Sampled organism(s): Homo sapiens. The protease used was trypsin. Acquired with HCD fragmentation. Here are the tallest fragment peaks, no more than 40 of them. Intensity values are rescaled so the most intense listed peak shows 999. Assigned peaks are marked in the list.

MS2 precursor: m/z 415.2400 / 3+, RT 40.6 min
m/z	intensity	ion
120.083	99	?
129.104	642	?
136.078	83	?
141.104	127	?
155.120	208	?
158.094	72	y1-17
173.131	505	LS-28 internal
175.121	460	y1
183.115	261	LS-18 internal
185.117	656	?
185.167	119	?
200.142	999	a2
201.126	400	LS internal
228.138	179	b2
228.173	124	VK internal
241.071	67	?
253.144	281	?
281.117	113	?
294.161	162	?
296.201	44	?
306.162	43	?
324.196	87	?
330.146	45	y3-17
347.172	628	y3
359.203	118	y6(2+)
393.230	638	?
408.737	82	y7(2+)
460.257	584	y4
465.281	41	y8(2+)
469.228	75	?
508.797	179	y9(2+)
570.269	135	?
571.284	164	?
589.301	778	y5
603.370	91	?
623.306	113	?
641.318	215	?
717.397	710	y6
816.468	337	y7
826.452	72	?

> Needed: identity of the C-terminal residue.
Arginine, symbol R.

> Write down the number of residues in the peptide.
11 residues.

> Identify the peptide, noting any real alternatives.
NLSLVKELGDR
Conf.: 0.99
Lower-ranked matches: -